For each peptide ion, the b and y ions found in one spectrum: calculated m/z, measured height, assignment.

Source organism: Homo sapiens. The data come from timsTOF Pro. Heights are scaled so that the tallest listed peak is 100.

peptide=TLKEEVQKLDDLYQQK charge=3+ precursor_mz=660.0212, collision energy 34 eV
275.171 <64>[y(2)] 472.277 <50>[b(4)] 566.293 <74>[y(4)] 592.830 <73>[b(10)^2] 639.838 <64>[y(10)^2] 650.343 <91>[b(11)^2]
679.377 <100>[y(5)] 689.372 <57>[y(11)^2] 700.388 <43>[b(6)] 794.404 <44>[y(6)] 818.415 <97>[y(13)^2] 828.446 <58>[b(7)]
882.462 <48>[y(14)^2] 909.431 <30>[y(7)] 956.541 <47>[b(8)] 1022.515 <26>[y(8)] 1278.669 <14>[y(10)]

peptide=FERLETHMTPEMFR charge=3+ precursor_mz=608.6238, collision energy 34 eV
457.230 <100>[b(7)^2] 522.750 <77>[b(8)^2] 524.739 <69>[y(8)^2] 582.270 <49>[y(4)] 675.346 <97>[b(5)] 679.323 <34>[y(5)]
776.394 <69>[b(6)] 780.371 <75>[y(6)] 838.898 <9>[y(13)^2] 911.411 <51>[y(7)] 913.453 <74>[b(7)]

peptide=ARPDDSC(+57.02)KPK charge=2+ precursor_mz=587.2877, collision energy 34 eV
244.166 <100>[y(2)] 372.261 <61>[y(3)] 532.291 <54>[y(4)] 555.252 <40>[b(5)] 619.323 <14>[y(5)]

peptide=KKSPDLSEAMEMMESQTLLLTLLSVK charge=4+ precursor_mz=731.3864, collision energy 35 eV
344.229 <95>[b(3)] 441.282 <43>[b(4)] 446.297 <53>[y(4)] 478.756 <75>[b(9)^2] 500.344 <8>[y(9)^2] 556.309 <73>[b(5)]
559.381 <20>[y(5)] 608.798 <77>[b(11)^2] 660.429 <68>[y(6)] 669.393 <92>[b(6)] 674.318 <69>[b(12)^2] 739.838 <80>[b(13)^2]
756.425 <47>[b(7)] 773.513 <53>[y(7)] 788.455 <74>[y(14)^2] 804.359 <48>[b(14)^2] 886.597 <54>[y(8)] 911.905 <100>[b(16)^2]
962.428 <54>[b(17)^2] 1018.971 <50>[b(18)^2] 1100.729 <61>[y(10)] 1132.055 <68>[b(20)^2] 1347.628 <63>[b(12)]

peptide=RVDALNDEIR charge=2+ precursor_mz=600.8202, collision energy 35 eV
288.203 <100>[y(2)] 371.204 <45>[b(3)] 417.246 <55>[y(3)] 555.325 <55>[b(5)] 669.368 <35>[b(6)] 759.400 <42>[y(6)]
784.395 <49>[b(7)] 830.437 <17>[y(7)] 913.437 <45>[b(8)]

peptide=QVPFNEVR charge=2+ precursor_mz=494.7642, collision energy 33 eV
274.187 <61>[y(2)] 403.230 <73>[y(3)] 517.273 <45>[y(4)] 664.341 <33>[y(5)] 761.394 <100>[y(6)] 860.462 <45>[y(7)]